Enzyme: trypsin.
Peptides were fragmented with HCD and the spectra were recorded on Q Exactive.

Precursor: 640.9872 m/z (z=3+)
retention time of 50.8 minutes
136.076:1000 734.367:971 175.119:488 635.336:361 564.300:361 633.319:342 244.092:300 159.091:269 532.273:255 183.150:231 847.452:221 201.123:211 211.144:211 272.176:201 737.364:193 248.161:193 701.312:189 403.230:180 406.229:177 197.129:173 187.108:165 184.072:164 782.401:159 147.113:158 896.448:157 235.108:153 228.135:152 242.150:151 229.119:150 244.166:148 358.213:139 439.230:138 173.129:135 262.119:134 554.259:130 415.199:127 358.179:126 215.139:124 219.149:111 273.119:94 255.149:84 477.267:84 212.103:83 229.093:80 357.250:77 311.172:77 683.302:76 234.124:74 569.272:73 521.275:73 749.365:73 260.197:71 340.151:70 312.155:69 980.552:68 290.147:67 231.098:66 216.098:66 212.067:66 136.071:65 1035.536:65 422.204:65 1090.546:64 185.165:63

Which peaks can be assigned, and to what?
136.08 = imm. Y, 147.11 = y1, 212.07 = b2-NH3, 229.09 = b2, 248.16 = y2, 358.21 = int PLF, 406.23 = y4, 422.20 = b4-NH3, 439.23 = b4, 477.27 = y5, 521.28 = int PLFY, 554.26 = int YYLN, 564.30 = y6, 569.27 = b5-NH3, 635.34 = y7, 749.37 = b6, 782.40 = y8, 896.45 = y9

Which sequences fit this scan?
NNPLFYYLNFASASATK (confidence 99%)